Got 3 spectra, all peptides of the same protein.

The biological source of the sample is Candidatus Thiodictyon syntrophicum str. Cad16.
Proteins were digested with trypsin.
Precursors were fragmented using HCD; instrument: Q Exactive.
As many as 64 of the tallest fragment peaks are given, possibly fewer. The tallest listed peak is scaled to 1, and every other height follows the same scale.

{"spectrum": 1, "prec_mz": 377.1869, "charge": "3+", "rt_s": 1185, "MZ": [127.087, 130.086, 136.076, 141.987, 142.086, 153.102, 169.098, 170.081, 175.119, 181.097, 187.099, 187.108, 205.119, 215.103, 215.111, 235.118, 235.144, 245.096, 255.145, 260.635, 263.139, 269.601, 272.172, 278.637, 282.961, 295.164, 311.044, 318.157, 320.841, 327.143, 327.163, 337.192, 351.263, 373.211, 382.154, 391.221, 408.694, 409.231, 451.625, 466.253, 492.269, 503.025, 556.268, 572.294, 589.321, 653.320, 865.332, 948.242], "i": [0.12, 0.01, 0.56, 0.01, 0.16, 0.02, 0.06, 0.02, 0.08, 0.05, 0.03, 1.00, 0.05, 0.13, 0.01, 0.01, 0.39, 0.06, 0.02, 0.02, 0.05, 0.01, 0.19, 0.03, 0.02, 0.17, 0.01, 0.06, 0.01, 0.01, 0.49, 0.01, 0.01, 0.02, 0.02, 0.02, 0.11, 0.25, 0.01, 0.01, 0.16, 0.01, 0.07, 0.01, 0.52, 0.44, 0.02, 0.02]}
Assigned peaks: 175.119: y1; 272.172: y2; 409.231: y3; 205.119: y3^2+; 556.268: y4; 278.637: y4^2+; 653.320: y5; 327.163: y5^2+; 408.694: y6^2+; 215.103: b2; 255.145: y2-NH3; 391.221: y3-H2O; 492.269: y4-CH4SO; 589.321: y5-CH4SO; 295.164: y5-CH4SO^2+; 187.108: a2; 235.118: int(HP); 235.144: int(VY-CO); 245.096: int(PM[Oxidation]); 263.139: int(VY); 382.154: int(PM[Oxidation]H); 136.076: Y immonium
Best hit: DVVYPM[Oxidation]HPR
Conf.: secure
Other candidates: none

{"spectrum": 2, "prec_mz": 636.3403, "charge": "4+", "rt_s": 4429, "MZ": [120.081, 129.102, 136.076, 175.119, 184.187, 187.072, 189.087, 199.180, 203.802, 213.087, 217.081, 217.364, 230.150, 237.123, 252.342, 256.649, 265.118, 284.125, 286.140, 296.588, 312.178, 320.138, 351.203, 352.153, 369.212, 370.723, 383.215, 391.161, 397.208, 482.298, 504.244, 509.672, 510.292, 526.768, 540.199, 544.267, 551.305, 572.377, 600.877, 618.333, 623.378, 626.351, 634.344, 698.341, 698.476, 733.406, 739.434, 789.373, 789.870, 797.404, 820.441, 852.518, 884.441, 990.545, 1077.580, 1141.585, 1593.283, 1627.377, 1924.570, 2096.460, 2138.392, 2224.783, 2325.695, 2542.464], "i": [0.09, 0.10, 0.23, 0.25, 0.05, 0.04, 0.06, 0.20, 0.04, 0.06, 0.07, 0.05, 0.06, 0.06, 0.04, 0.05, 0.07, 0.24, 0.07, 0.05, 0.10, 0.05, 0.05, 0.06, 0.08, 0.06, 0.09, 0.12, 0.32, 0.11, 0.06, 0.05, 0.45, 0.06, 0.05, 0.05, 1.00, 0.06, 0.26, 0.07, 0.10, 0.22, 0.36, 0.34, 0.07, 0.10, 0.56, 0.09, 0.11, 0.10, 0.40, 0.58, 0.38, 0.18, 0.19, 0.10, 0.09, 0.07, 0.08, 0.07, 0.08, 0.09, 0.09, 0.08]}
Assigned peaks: 175.119: y1; 312.178: y2; 383.215: y3; 551.305: y5; 698.341: y6; 797.404: y7; 884.441: y8; 1141.585: y11; 789.373: y15^2+; 230.150: b2; 626.351: b6; 739.434: b7; 852.518: b8; 634.344: y6-CH4SO; 733.406: y7-CH4SO; 820.441: y8-CH4SO; 990.545: y10-CH4SO; 1077.580: y11-CH4SO; 187.072: int(DA); 189.087: int(DT-CO); 213.087: int(PD); 217.081: int(DT); 237.123: int(TY-CO); 265.118: int(TY); 284.125: int(PDA); 286.140: int(LGD); 352.153: int(TYS); 397.208: int(PDAL); 510.292: int(PDALL); 623.378: int(PDALLI); 136.076: Y immonium; 789.870: y15^2+ isotope
Best hit: TKPDALLILGDTYSGLSVM[Oxidation]PAAHR
Conf.: secure
Other candidates: none

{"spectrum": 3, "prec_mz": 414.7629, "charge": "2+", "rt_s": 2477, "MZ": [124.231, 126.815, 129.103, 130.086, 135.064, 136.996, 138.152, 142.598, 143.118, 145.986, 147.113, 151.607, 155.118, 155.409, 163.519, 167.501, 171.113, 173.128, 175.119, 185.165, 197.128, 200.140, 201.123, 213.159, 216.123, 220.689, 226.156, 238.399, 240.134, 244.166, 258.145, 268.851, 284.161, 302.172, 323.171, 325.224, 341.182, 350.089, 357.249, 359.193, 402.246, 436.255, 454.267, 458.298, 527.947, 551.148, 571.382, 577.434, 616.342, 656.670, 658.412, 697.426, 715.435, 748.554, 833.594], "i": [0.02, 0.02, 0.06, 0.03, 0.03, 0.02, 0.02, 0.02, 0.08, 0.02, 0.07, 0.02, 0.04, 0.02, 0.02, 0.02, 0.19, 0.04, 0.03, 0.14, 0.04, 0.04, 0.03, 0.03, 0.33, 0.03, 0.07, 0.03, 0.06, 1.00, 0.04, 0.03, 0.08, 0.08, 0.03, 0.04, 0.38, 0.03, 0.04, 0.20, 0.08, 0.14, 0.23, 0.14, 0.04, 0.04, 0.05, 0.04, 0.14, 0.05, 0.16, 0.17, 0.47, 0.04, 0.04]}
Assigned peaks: 147.113: y1; 244.166: y2; 357.249: y3; 458.298: y4; 571.382: y5; 658.412: y6; 715.435: y7; 171.113: b2; 258.145: b3; 129.103: y1-H2O; 130.086: y1-NH3; 226.156: y2-H2O; 697.426: y7-H2O; 240.134: b3-H2O; 454.267: b5-H2O; 143.118: a2; 173.128: int(SI-CO); 201.123: int(SI); 284.161: int(SIT-H2O); 302.172: int(SIT); 359.193: int(GSIT)
Best hit: IGSITIPK
Conf.: secure
Other candidates: none

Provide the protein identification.
UDP-N-acetylglucosamine 2-epimerase (Non-hydrolyzing) (THSYN_28790, A0A2K8UG42).

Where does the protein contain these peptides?
TKPDALLILGDTYSGLSVMPAAHR (85-108), DVVYPMHPR (231-239), IGSITIPK (244-251).

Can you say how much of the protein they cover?
The peptides include 41 of the 360 residues of the protein (11%).